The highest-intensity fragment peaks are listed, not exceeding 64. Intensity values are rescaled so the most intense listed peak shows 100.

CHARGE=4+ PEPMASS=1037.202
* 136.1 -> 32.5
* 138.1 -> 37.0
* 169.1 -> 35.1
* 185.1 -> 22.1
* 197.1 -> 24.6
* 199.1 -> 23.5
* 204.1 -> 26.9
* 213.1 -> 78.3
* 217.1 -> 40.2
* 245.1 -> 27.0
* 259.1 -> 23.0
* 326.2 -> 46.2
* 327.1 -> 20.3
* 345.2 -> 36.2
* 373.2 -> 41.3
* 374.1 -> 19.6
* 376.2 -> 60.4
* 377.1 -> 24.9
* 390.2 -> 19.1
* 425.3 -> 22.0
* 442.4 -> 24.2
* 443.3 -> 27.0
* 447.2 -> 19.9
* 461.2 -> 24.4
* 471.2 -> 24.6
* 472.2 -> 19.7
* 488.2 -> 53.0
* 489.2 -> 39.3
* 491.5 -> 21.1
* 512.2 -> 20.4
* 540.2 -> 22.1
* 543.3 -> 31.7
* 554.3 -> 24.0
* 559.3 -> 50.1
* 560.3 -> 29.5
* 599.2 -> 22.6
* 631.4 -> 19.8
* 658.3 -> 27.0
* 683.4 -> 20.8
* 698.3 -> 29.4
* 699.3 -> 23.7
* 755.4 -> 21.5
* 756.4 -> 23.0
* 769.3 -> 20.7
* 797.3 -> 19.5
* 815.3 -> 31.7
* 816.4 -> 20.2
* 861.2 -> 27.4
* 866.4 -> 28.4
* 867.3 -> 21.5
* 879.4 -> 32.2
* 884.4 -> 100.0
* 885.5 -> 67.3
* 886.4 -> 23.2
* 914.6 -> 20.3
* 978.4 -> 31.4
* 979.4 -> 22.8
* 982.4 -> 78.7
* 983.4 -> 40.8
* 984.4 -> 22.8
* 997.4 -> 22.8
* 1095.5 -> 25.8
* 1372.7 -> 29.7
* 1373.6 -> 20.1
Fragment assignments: -
Top candidate: none found
Measured neutral mass: 4144.779 Da

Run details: Sample: Mus musculus. Acquired on Orbitrap Fusion Lumos. Fragment masses are of low resolution, good to about 0.5 m/z.